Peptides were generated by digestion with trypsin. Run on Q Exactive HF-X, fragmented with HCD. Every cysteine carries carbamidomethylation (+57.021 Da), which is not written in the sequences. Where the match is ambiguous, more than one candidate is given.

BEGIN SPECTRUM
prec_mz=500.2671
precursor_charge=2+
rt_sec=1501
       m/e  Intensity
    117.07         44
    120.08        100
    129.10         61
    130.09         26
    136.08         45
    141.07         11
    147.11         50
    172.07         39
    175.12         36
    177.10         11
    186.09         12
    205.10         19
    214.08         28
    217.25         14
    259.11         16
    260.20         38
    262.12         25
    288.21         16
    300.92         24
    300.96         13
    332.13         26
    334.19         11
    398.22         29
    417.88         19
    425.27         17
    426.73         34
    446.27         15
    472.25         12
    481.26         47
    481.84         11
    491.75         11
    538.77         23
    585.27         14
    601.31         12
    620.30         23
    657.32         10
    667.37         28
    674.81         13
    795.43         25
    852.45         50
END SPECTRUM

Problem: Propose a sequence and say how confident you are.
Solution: FGGANQHIR
Probability: 99%

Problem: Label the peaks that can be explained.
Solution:
- 120.08: imm. F
- 175.12: y1
- 177.10: a2
- 186.09: internal-GGA
- 205.10: b2
- 262.12: b3
- 288.21: y2
- 334.19: y5^2
- 398.22: y7^2
- 425.27: y3
- 426.73: y8^2
- 491.75: prec-NH3^2
- 667.37: y5
- 795.43: y7
- 852.45: y8

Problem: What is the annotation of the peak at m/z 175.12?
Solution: The peak at m/z 175.12 belongs to y1, i.e. the last residue (R), charge 1+.